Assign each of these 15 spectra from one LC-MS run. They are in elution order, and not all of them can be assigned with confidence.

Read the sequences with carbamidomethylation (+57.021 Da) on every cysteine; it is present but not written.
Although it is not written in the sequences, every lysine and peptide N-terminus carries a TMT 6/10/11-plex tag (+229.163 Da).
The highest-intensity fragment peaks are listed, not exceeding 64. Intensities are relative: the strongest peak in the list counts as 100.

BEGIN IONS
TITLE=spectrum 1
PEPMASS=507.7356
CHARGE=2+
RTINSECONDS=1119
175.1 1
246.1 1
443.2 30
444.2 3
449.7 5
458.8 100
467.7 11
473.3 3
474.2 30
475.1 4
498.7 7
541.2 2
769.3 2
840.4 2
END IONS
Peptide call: SGS(ph)PMAR
Certainty: good
Also possible: S(ph)GSPMAR, speculative
Annotation (first sequence): {"y1": 175.1, "y2": 246.1, "b3-H3PO4": 443.2, "b3-H3PO4 13C": 444.2, "precursor-H3PO4++": 458.8, "y4": 474.2, "y4 13C": 475.1, "precursor-H2O++": 498.7, "b3": 541.2, "b5": 769.3, "b6": 840.4}

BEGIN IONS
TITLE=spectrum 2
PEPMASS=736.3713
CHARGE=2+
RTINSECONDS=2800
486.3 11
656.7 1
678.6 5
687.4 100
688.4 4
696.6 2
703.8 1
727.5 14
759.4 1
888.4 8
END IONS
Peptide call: TATSASAS(ph)PTLR
Certainty: speculative
Also possible: TATS(ph)ASASPTLR, speculative; TATSAS(ph)ASPTLR, speculative
Annotation (first sequence): {"y4": 486.3, "precursor-H3PO4++": 687.4, "precursor-H2O++": 727.5, "b8-H3PO4": 888.4}

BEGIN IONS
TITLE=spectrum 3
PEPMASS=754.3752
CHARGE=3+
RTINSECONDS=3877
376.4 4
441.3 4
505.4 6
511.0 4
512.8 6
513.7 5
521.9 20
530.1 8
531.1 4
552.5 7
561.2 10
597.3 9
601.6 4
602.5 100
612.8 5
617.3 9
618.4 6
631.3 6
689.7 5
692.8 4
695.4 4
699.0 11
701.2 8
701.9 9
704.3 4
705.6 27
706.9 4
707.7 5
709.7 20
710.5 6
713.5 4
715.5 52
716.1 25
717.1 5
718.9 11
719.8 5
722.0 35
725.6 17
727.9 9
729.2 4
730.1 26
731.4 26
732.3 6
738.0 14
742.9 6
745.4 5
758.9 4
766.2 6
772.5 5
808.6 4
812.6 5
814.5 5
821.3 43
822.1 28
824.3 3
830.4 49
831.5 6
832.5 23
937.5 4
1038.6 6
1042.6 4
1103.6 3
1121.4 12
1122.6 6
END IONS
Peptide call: HTEPNETT(ph)PLTEPEK
Certainty: fair
Also possible: HTEPNET(ph)TPLTEPEK, speculative
Annotation (first sequence): {"y1": 376.4, "y2": 505.4, "y7++": 521.9, "b8-H3PO4++": 561.2, "b3": 597.3, "y3": 602.5, "y4-H2O": 713.5, "b10++": 715.5, "precursor-H3PO4+++": 722.0, "y4": 731.4, "y4 13C": 732.3, "b5": 808.6, "y5-H2O": 814.5, "b12-H2O++": 821.3, "b12++": 830.4, "y5": 832.5, "b6": 937.5, "b7": 1038.6, "y7": 1042.6, "b8-H3PO4": 1121.4, "b8-H3PO4 13C": 1122.6}

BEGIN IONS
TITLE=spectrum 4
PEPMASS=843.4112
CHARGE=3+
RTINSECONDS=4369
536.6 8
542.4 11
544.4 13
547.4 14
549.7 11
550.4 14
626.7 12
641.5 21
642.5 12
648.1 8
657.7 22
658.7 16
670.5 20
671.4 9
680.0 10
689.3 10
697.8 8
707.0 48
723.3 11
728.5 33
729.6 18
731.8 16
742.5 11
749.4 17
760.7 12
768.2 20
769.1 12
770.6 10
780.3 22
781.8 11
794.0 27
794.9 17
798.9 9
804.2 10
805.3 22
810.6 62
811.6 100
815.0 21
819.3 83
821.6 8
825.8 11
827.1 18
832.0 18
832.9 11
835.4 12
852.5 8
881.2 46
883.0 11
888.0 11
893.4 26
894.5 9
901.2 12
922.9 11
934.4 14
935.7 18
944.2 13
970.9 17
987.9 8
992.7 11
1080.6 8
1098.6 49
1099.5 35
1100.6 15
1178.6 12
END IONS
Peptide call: RSSQPS(ph)PTTVPAS(ph)DSPPAK
Certainty: speculative
Also possible: RSSQPS(ph)PTT(ph)VPASDSPPAK, speculative; RSSQPS(ph)PTTVPASDS(ph)PPAK, speculative; RS(ph)SQPS(ph)PTTVPASDSPPAK, speculative
Annotation (first sequence): {"y3": 544.4, "y4": 641.5, "y5": 728.5, "y5 13C": 729.6, "precursor-H3PO4+++": 810.6, "b14++": 901.2, "b16-H3PO4++ or b15++": 944.2, "y9-H3PO4": 1080.6, "y9": 1178.6}

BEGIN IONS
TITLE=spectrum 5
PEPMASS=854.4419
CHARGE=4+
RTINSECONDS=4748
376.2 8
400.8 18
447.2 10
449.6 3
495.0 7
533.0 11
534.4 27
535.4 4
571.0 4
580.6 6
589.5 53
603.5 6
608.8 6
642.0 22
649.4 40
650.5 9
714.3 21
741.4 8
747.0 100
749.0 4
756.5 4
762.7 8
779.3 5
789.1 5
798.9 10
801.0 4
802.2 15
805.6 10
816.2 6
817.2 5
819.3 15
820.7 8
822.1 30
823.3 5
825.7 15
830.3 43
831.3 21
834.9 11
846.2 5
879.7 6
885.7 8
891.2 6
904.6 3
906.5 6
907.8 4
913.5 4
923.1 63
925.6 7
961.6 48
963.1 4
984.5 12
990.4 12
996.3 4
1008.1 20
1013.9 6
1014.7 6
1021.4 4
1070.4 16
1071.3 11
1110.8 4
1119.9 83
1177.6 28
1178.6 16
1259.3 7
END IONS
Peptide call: GKSS(ph)PKENPDDSEVPSSSGIDSAK
Certainty: fair
Also possible: GKS(ph)SPKENPDDSEVPSSSGIDSAK, speculative
Annotation (first sequence): {"y1": 376.2, "b4-H3PO4++": 400.8, "y2": 447.2, "y3": 534.4, "y3 13C": 535.4, "y10++": 589.5, "y4": 649.4, "y4 13C": 650.5, "y13++": 747.0, "b8++": 798.9, "y6": 819.3, "precursor-H3PO4++++": 830.3, "b10++": 904.6, "y7": 906.5, "b20+++": 923.1, "b21+++": 961.6, "b22+++": 990.4, "b13-H3PO4++": 1021.4, "b13++": 1070.4, "b14++": 1119.9, "y10": 1177.6, "y10 13C": 1178.6, "y20++": 1259.3}

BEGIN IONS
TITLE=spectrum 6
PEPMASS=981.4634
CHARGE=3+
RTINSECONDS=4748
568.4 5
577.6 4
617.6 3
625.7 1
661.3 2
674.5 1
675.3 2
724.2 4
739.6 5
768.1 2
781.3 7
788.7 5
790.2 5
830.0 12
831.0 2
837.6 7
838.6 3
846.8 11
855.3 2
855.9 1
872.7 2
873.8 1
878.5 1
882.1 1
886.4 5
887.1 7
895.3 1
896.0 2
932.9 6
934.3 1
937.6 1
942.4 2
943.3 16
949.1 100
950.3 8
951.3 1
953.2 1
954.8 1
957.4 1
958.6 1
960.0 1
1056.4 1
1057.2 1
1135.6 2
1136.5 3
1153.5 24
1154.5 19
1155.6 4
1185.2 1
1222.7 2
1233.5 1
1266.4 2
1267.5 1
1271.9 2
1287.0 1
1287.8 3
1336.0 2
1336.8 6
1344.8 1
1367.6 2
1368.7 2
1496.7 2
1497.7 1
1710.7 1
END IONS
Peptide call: KYSNS(ph)DNVETIPNSGHMEEPR
Certainty: fair
Also possible: KYS(ph)NSDNVETIPNSGHMEEPR, speculative
Annotation (first sequence): {"y10++": 577.6, "b6++": 617.6, "b9-H3PO4++": 739.6, "y6-NH3": 781.3, "b9++": 788.7, "b10-H3PO4++": 790.2, "b10-H2O++": 830.0, "b3": 837.6, "b3 13C": 838.6, "b11-H2O++": 886.4, "precursor-H3PO4+++": 949.1, "y10-NH3": 1136.5, "y10": 1153.5, "y10 13C": 1154.5}

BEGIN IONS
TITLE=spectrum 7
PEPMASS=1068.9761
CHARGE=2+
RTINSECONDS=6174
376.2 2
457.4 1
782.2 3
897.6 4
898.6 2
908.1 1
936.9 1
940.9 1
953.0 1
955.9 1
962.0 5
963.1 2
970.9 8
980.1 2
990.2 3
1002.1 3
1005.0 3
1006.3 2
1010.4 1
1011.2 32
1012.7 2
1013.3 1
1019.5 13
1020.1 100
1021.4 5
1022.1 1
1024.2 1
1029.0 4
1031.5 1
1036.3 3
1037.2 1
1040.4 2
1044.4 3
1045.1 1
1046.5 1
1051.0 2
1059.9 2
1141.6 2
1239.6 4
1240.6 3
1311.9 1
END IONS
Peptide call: FYYSSGSS(ph)S(ph)PTHAK
Certainty: speculative
Also possible: FYYS(ph)SGSSS(ph)PTHAK, speculative; FYYSS(ph)GSSS(ph)PTHAK, speculative; FYYSSGSSS(ph)PT(ph)HAK, speculative
Annotation (first sequence): {"y5": 782.2, "precursor-H3PO4++": 1020.1, "b7": 1021.4, "precursor-H2O++": 1059.9}

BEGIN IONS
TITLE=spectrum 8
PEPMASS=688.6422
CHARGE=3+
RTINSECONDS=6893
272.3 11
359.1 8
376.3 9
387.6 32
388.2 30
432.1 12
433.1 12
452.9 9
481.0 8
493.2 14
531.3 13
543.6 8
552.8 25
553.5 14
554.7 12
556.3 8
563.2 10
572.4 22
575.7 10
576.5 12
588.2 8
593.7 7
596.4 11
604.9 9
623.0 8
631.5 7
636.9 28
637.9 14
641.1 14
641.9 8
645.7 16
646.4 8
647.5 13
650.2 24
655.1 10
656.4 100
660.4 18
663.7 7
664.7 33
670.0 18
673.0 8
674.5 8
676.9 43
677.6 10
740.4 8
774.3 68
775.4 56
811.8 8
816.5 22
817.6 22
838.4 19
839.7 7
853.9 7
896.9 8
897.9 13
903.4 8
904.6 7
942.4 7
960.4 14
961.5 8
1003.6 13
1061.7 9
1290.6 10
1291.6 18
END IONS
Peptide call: ASS(ph)VTTFTGEPNMCPR
Certainty: speculative
Also possible: AS(ph)SVTTFTGEPNMCPR, speculative; ASSVT(ph)TFTGEPNMCPR, speculative; ASSVTT(ph)FTGEPNMCPR, speculative
Annotation (first sequence): {"y2": 272.3, "y6++": 387.6, "b2": 388.2, "y3": 432.1, "y8++": 481.0, "y9++": 531.3, "b8-H2O++": 543.6, "b8++": 552.8, "b4-H3PO4": 556.3, "y4": 563.2, "b9-H2O++": 572.4, "y10++": 604.9, "b10-H2O++": 636.9, "b10++ or b11-H3PO4++": 645.7, "precursor-H3PO4+++": 656.4, "y6": 774.3, "b6-H2O": 838.4, "y7": 903.4, "y8-H2O": 942.4, "y8": 960.4, "y8 13C": 961.5, "b7": 1003.6, "b10": 1290.6}

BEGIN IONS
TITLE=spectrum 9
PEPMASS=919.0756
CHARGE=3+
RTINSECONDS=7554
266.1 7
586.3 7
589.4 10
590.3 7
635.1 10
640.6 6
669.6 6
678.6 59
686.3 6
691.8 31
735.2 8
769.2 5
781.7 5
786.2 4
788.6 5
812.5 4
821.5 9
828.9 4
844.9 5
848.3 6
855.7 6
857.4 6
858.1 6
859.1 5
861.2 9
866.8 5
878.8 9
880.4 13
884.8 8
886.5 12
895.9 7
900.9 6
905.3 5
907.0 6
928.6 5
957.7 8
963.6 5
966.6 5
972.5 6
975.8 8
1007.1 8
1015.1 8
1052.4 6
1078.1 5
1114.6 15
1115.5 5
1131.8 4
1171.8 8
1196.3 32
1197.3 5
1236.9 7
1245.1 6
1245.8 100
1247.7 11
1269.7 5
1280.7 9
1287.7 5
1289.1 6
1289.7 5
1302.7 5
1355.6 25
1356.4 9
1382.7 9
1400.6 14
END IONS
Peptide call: TLSQS(ph)SESGTLPSGPPGHTMEVSC
Certainty: speculative
Also possible: TLSQSS(ph)ESGTLPSGPPGHTMEVSC, speculative; TLS(ph)QSSESGTLPSGPPGHTMEVSC, speculative; TLSQSSES(ph)GTLPSGPPGHTMEVSC, speculative
Annotation (first sequence): {"y2": 266.1, "y11++": 586.3, "y13++": 678.6, "y14++": 735.2, "b14-H2O++": 812.5, "y17++": 857.4, "b15-H2O++": 861.2, "precursor-H3PO4+++": 886.5, "b18-H3PO4++": 966.6, "y10": 1114.6, "y10 13C": 1115.5, "b20++": 1131.8, "b21++": 1196.3, "b22++": 1245.8, "b10": 1287.7, "b23++": 1289.1, "b11-H3PO4": 1302.7, "y13": 1355.6, "b11-H2O": 1382.7, "b11": 1400.6}

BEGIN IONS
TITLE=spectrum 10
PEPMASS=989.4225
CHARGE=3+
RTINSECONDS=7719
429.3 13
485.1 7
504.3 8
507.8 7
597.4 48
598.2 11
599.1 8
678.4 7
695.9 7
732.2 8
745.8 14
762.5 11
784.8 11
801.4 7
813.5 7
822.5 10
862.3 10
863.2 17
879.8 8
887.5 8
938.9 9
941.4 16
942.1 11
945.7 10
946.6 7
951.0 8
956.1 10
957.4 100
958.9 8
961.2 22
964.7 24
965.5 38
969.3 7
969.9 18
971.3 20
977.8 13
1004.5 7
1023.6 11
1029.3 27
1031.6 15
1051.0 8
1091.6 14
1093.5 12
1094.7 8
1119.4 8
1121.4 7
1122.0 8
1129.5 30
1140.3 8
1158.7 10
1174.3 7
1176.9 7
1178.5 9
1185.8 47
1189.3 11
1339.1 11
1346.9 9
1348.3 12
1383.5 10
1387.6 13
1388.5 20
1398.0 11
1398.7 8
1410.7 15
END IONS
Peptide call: AQPAPPELNS(ph)ESEDYS(ph)PSSSETVR
Certainty: speculative
Also possible: AQPAPPELNSES(ph)EDYS(ph)PSSSETVR, speculative; AQPAPPELNSESEDY(ph)S(ph)PSSSETVR, speculative
Annotation (first sequence): {"b2": 429.3, "y4": 504.3, "b4": 597.4, "b4 13C": 598.2, "y6": 678.4, "y13++": 762.5, "y8": 862.3, "b15++": 969.9, "y9": 1029.3, "b9-H2O": 1129.5, "y20++": 1185.8, "b22++": 1346.9, "b23-H2O++": 1387.6}

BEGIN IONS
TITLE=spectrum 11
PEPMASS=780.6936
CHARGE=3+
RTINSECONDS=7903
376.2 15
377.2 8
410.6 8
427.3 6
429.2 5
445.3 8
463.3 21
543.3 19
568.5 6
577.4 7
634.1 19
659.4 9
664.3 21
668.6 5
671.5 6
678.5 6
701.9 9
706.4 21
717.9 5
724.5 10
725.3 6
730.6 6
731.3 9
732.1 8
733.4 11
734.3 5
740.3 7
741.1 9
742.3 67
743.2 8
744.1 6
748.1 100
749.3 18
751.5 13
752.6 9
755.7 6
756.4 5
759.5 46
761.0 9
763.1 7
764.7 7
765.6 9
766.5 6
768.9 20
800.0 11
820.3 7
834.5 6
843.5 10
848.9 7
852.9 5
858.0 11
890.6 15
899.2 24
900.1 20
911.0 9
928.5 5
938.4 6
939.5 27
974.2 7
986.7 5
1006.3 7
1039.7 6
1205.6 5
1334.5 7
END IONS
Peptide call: FAESLPSDEEGENY(ph)SK
Certainty: tentative
Also possible: FAESLPSDEEGENYS(ph)K, tentative
Annotation (first sequence): {"y1": 376.2, "y4++": 410.6, "y2-H2O": 445.3, "y2": 463.3, "b3": 577.4, "b4": 664.3, "y3": 706.4, "b5-H2O": 759.5, "b12++": 761.0, "y4": 820.3, "b14++": 939.5, "y6": 1006.3, "b9": 1205.6, "b10": 1334.5}

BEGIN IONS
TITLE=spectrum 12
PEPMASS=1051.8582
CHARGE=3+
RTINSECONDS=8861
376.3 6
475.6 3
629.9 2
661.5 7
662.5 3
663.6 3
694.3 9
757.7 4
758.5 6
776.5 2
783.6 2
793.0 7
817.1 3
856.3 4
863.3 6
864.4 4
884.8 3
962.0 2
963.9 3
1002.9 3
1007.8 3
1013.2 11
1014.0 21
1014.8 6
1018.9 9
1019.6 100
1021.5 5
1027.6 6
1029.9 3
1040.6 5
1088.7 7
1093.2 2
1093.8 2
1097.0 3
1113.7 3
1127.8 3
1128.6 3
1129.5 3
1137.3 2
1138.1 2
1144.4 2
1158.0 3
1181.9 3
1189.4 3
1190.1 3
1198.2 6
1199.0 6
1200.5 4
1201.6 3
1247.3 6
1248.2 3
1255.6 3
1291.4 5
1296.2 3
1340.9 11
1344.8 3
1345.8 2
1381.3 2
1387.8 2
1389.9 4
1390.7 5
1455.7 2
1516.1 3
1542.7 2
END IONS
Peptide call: KVAELEEEQS(ph)QGSSSYSDWVK
Certainty: good
Also possible: KVAELEEEQSQGS(ph)SSYSDWVK, speculative
Annotation (first sequence): {"y1": 376.3, "y2": 475.6, "y3": 661.5, "y3 13C": 662.5, "b8++": 694.3, "b3": 757.7, "y4": 776.5, "precursor-H3PO4+++": 1019.6, "b16-H3PO4++": 1097.0, "y7": 1113.7, "b18-H3PO4++": 1198.2, "b18++": 1247.3, "b19-H3PO4++": 1291.4, "y10": 1344.8, "y10 13C": 1345.8, "b20++": 1389.9}

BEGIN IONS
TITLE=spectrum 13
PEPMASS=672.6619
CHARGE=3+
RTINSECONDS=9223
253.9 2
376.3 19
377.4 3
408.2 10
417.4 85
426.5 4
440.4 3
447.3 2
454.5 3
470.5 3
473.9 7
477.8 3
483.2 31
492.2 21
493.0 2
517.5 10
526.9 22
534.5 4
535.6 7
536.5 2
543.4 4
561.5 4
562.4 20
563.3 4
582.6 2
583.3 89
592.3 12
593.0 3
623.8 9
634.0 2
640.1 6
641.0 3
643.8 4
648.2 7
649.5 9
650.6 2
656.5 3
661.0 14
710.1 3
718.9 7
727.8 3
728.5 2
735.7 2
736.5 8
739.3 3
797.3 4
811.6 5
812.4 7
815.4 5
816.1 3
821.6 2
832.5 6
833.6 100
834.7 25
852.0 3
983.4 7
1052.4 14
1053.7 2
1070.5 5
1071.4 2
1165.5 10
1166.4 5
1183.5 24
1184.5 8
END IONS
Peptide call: CPS(ph)PTMSLPSSWK
Certainty: good
Annotation: {"y1": 376.3, "y1 13C": 377.4, "y5++": 417.4, "y6++": 473.9, "b6-H2O++": 483.2, "b6++": 492.2, "y7++": 517.5, "b7-H2O++": 526.9, "b8-H3PO4++": 543.4, "y2": 562.4, "y2 13C": 563.3, "b8++": 592.3, "y3": 649.5, "y3 13C": 650.6, "b11-H2O++": 718.9, "y4": 736.5, "y5": 833.6, "y5 13C": 834.7, "b6": 983.4, "b7-H2O": 1052.4, "b7": 1070.5, "b7 13C": 1071.4, "b8-H2O": 1165.5, "b8-H2O 13C": 1166.4, "b8": 1183.5, "b8 13C": 1184.5}

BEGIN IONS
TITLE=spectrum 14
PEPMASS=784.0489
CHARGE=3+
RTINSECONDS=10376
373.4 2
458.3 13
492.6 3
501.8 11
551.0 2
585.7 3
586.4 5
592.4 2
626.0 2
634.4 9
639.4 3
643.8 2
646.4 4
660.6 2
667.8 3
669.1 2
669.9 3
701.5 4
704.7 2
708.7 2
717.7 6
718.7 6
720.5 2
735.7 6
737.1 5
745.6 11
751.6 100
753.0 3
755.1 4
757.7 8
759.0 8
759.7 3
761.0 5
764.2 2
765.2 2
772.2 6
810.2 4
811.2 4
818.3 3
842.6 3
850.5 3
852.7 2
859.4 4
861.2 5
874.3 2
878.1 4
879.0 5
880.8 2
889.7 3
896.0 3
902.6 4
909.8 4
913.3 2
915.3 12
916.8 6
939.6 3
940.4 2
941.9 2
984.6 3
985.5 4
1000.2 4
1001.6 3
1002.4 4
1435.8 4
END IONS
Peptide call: SPFEIIS(ph)PPASPPEMTGQR
Certainty: good
Annotation: {"y8++": 458.3, "y9++": 501.8, "y5": 592.4, "y12++": 634.4, "b9++": 639.4, "precursor-H3PO4+++": 751.6, "b12-H2O++": 757.7, "y7": 818.3, "y8": 915.3, "b7-H3PO4": 985.5, "y9": 1002.4, "b11": 1435.8}

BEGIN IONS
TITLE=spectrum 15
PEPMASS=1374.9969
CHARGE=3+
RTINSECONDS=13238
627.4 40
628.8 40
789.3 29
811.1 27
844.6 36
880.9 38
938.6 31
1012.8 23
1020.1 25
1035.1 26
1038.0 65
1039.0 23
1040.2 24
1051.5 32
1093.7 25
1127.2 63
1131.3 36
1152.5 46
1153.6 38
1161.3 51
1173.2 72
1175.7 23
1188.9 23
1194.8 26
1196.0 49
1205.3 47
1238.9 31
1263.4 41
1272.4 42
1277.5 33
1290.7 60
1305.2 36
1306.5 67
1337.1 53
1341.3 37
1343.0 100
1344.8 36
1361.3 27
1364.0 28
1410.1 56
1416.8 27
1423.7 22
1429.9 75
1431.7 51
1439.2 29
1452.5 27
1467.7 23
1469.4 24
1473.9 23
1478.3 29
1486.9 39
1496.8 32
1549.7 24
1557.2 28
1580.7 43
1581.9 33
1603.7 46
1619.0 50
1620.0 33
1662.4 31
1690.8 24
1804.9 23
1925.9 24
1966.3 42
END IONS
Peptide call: TLYEEAEEASDISQQVANLAIS(ph)PTTPGPSWPGDALR
Certainty: tentative
Also possible: TLYEEAEEASDISQQVANLAISPTT(ph)PGPSWPGDALR, speculative; TLYEEAEEASDISQQVANLAISPT(ph)TPGPSWPGDALR, speculative
Annotation (first sequence): {"y12++": 627.4, "y20++": 1051.5, "y11": 1152.5, "y11 13C": 1153.6, "b19++": 1161.3, "b8": 1194.8, "y24++": 1272.4, "y27++": 1429.9, "b11": 1467.7, "b12": 1580.7, "b12 13C": 1581.9, "y15": 1619.0, "y15 13C": 1620.0, "b35-H3PO4++": 1925.9, "b35-H2O++": 1966.3}

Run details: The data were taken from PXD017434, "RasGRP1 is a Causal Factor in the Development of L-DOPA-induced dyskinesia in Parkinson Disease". Source organism: Mus musculus. Sample details: material: striatum; treatment: L-DOPA; extract: phosphopeptide enrichment (Fe-NTA). Cleavage enzyme: trypsin. MS/MS on Orbitrap Fusion, fragmentation by CID. Low-resolution MS/MS; allow 0.5 m/z on fragment masses.